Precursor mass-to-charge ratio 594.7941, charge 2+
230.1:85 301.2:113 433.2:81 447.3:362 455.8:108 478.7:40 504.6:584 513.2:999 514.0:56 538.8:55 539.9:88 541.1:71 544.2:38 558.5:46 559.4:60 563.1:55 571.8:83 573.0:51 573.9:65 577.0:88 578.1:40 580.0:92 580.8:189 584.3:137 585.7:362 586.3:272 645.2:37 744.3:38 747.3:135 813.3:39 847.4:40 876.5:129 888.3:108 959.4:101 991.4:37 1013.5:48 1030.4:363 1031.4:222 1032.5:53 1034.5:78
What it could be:
- (tmt)-AGSRYENY 95%
PTMs: a TMT 6/10/11-plex tag on the N-terminus; Monoisotopic mass: 1187.5774 Da; Error: -3.1 ppm; Bond coverage: 4 of 7; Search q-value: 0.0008; Protein: Cytochrome b-c1 complex subunit 2, mitochondrial (Uqcrc2, P32551); Residues: 66-73; Organism: Rattus norvegicus; Neutral mass: 1187.574 Da; Cleavage: one end was not made by the enzyme
Peak identities:
- 301.2: b(1)
- 447.3: b(6)(2+)
- 504.6: b(7)(2+)
- 584.3: b(4)-NH3
- 585.7: parent-H2O(2+)
- 744.3: y(5)
- 747.3: b(5)-NH3
- 813.3: y(6)-H2O
- 876.5: b(6)-NH3
- 888.3: y(7)

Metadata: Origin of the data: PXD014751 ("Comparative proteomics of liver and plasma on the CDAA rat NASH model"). Sampled organism(s): Rattus norvegicus. Recorded for this sample: strain: Han Wistar (RjHan:WI); time: 12 weeks on diet; diet: CDAA and CSAA animals mixed in one TMT plex. Enzymatic digestion was performed using trypsin. Instrument used: Orbitrap Fusion Lumos. Fragmentation used: CID. Expect fragment mass errors of up to 0.5 m/z.